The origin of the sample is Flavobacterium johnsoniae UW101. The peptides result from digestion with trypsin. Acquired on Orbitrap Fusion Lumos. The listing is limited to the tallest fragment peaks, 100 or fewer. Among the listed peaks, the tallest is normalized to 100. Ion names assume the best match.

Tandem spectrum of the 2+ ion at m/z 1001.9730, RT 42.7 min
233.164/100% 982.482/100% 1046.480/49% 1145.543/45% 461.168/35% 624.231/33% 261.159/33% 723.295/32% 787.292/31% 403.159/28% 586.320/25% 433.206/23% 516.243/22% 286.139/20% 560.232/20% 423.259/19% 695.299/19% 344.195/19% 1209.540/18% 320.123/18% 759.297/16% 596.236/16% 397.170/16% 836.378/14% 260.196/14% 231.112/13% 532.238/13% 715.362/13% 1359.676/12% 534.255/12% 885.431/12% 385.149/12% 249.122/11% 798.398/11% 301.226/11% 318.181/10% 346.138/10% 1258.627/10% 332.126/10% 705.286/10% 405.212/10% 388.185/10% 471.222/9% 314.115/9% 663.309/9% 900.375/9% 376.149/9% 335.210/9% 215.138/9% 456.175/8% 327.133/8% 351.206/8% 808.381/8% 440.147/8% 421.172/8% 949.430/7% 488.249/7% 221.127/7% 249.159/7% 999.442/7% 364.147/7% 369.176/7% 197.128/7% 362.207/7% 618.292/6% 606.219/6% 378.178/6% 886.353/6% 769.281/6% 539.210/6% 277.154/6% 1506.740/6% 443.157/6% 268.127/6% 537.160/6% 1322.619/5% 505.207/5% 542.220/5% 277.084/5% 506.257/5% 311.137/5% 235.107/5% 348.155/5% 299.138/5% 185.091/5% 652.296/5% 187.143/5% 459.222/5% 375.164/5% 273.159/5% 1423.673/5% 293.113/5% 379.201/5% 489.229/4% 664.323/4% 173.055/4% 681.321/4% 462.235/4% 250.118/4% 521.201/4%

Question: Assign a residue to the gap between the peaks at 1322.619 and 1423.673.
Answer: Gap: 101.054 | Match: threonine (T) | Residue mass: 101.048

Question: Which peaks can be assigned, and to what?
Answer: 260.196 = y(2) +IK; 423.259 = y(3) +Y; 586.320 = y(4) +Y; 715.362 = y(5) +E; 949.430 = y(7) +SM(ox); 1046.480 = y(8) +P; 1209.540 = y(9) +Y; 1322.619 = y(10) +L; 1423.673 = y(11) +T; 261.159 = b(2) +FI; 318.181 = b(3) +G; 433.206 = b(4) +D; 681.321 = b(6) +FT; 798.398 = y(6)-CH4SO; 885.431 = y(7)-CH4SO; 982.482 = y(8)-CH4SO; 1145.543 = y(9)-CH4SO; 1258.627 = y(10)-CH4SO; 1359.676 = y(11)-CH4SO; 1506.740 = y(12)-CH4SO; 663.309 = b(6)-H2O; 233.164 = a(2); 405.212 = a(4); 286.139 = int(IGD); 314.115 = int(PSM(ox)-H2O); 320.123 = int(GDF); 332.126 = int(PSM(ox)); 344.195 = int(FTL-H2O); 346.138 = int(DFT-H2O); 348.155 = int(YPS); 362.207 = int(FTL); 364.147 = int(DFT); 421.172 = int(GDFT); 440.147 = int(M(ox)EY); 456.175 = int(EYY); 461.168 = int(PSM(ox)E); 624.231 = int(PSM(ox)EY); 787.292 = int(PSM(ox)EYY)

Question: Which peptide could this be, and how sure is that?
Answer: FIGDFTLYPSM(ox)EYYIK 99%

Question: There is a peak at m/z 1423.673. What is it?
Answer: The identity of the m/z 1423.673 peak is y(11): the last 11 residues (TLYPSMEYYIK), charge 1+.

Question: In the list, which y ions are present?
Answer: y2, y3, y4, y5, y7, y8, y9, y10 and y11.